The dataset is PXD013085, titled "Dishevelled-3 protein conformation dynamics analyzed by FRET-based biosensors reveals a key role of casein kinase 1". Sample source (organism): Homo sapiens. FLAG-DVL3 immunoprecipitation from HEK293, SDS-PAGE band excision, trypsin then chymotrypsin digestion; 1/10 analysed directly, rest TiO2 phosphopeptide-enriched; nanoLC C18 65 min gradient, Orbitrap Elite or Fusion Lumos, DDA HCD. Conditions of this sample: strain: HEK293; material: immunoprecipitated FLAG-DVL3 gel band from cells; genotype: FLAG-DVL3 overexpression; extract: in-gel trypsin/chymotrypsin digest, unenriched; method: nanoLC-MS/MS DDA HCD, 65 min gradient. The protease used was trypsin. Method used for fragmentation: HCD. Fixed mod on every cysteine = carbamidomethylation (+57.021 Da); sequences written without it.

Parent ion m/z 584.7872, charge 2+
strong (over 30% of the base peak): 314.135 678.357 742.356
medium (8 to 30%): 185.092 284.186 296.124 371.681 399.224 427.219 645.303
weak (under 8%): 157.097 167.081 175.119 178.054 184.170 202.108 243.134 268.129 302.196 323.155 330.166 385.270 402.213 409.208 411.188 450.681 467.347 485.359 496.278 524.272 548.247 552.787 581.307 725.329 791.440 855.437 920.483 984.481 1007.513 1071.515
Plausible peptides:
1. PSELPPPM(+15.99)ER (0.98)
Modifications: oxidation on M8; Elemental formula: C50H81N13O17S; Monoisotopic mass: 1167.5594 Da; Precursor error: +0.4 ppm; Explained intensity: 88%; Cleavages seen: 7 of 9; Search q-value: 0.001
Explained peaks: 157.097 = a2 | 167.081 = b2-H2O | 175.119 = y1 | 185.092 = b2 | 243.134 = internal-EL | 296.124 = b3-H2O | 314.135 = b3 | 323.155 = y5²⁺ | 330.166 = internal-SEL | 371.681 = y6²⁺ | 399.224 = a4 | 409.208 = b4-H2O | 427.219 = b4 | 496.278 = a5 | 524.272 = b5 | 548.247 = y4 | 552.787 = precursor-CH4SO²⁺ | 581.307 = y5-CH4SO | 645.303 = y5 | 678.357 = y6-CH4SO | 725.329 = y6-NH3 | 742.356 = y6 | 791.440 = y7-CH4SO | 855.437 = y7 | 920.483 = y8-CH4SO | 984.481 = y8 | 1007.513 = y9-CH4SO | 1071.515 = y9